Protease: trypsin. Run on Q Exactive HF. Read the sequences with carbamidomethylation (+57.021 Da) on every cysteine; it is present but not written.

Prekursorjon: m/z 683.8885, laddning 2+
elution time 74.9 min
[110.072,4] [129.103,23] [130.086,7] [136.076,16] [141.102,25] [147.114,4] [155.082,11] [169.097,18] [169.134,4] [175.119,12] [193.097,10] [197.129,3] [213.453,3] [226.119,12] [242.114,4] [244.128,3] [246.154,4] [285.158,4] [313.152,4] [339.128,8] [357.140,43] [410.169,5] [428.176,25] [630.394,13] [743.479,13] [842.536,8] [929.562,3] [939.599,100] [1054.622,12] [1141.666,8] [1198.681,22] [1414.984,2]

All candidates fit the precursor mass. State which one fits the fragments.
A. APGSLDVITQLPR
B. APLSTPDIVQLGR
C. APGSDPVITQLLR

The answer is C. For the b and y ions, the match counts are 7 for A, 3 for B and 11 for C.

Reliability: almost certain, 99%
Explained peaks: y8 = 939.599 | internal-PGSD = 357.140 | b5 = 428.176 | a2 = 141.102 | y11 = 1198.681 | b2 = 169.097 | y5 = 630.394 | y6 = 743.479 | b3 = 226.119 | y1 = 175.119 | y9 = 1054.622 | internal-PG = 155.082 | y10 = 1141.666 | b5-H2O = 410.169 | b4 = 313.152 | internal-PGS = 242.114 | a4 = 285.158 | internal-PV-CO = 169.134 | internal-PV = 197.129